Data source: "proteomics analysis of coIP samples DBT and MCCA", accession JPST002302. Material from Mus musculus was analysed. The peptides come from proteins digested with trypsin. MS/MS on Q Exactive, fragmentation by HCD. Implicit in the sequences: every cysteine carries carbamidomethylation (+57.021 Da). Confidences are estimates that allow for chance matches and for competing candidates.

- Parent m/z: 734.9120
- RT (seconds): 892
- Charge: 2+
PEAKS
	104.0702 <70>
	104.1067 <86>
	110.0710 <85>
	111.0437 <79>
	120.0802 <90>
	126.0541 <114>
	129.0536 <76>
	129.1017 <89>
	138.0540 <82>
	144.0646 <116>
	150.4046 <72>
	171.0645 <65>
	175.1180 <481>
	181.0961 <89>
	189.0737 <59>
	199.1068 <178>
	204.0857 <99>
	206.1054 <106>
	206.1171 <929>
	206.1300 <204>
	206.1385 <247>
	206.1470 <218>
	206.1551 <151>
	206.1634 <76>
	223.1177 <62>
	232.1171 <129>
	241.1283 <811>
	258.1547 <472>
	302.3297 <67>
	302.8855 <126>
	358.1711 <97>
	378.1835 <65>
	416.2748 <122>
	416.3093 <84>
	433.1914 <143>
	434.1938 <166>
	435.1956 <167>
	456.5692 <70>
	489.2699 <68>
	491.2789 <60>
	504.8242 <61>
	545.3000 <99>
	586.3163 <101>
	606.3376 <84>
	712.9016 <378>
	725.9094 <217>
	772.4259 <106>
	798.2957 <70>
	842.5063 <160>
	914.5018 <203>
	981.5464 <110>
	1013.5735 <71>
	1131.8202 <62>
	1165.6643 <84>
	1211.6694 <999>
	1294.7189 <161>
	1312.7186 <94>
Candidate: TRPTVAAGAVGLAQ(deam)R
Assignment confidence: confident
Modifications: deamidation on Q14
Elemental formula: C62H109N21O20
Calculated mass: 1467.8158 Da
Bonds covered: 8 of 14
From protein: Medium-chain specific acyl-CoA dehydrogenase, mitochondrial (Acadm, P45952)
Residues: 280-294
Peaks accounted for: 175.1180 y1 | 181.0961 int. PT-H2O | 199.1068 int. PT | 241.1283 b2-NH3 | 258.1547 b2 | 358.1711 y3-NH3 | 491.2789 b11++ | 545.3000 y5 | 606.3376 y13++ | 725.9094 precursor-H2O++ | 772.4259 y8 | 914.5018 y10 | 981.5464 b11 | 1013.5735 y11 | 1165.6643 b13 | 1211.6694 y13 | 1294.7189 b14